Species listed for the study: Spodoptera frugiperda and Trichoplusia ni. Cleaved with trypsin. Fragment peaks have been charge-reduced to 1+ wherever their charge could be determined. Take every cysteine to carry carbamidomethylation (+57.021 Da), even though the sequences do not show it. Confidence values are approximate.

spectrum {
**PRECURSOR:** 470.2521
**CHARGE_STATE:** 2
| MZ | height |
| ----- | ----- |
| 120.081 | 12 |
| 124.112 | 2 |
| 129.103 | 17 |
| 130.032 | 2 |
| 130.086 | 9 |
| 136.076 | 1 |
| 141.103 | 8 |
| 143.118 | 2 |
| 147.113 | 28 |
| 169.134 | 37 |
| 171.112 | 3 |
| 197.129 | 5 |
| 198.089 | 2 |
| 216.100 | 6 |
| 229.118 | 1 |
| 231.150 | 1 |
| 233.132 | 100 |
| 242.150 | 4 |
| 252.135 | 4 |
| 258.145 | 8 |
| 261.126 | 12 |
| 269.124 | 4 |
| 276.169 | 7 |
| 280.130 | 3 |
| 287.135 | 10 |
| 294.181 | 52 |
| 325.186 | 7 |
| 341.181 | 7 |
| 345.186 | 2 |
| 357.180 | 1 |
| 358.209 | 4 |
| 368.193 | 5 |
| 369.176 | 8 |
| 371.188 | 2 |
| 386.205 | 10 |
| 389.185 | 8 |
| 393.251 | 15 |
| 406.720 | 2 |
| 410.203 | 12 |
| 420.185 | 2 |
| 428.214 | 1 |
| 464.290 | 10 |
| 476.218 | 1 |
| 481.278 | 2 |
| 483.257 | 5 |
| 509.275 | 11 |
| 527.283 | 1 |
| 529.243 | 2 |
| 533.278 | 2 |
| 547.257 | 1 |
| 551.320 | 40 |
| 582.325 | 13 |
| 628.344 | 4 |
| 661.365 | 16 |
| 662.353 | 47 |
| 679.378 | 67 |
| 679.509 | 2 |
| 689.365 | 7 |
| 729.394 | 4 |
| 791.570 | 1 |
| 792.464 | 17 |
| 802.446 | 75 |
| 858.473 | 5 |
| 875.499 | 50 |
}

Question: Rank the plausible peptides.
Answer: M(+15.99)IQSAVFK [high]

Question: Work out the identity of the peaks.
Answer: imm F at 120.081 | y_1-H2O at 129.103 | y_1-NH3 at 130.086 | internal AV-CO at 143.118 | y_1 at 147.113 | internal AV at 171.112 | b_2-CH4SO at 197.129 | internal QS-H2O at 198.089 | internal QS at 216.100 | a_2 at 233.132 | internal IQ at 242.150 | internal SAV at 258.145 | b_2 at 261.126 | internal QSA-H2O at 269.124 | y_2-H2O at 276.169 | internal QSA at 287.135 | y_2 at 294.181 | b_3-CH4SO at 325.186 | internal QSAV at 386.205 | b_3 at 389.185 | y_3 at 393.251 | y_4 at 464.290 | b_4 at 476.218 | b_5-CH4SO at 483.257 | b_5-H2O at 529.243 | b_5 at 547.257 | y_5 at 551.320 | b_6-CH4SO at 582.325 | y_6-H2O at 661.365 | y_6-NH3 at 662.353 | y_6 at 679.378 | b_7-CH4SO at 729.394 | y_7 at 792.464

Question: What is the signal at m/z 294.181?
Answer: m/z 294.181 is due to y_2, that is, the last 2 residues (FK), charge 1+.

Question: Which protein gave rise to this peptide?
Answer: Signal recognition particle 54 kDa protein (LOC118275903, A0A2H1W1X2, Spodoptera frugiperda), residues 74 to 81 (not unique: other genes encoding it, 1).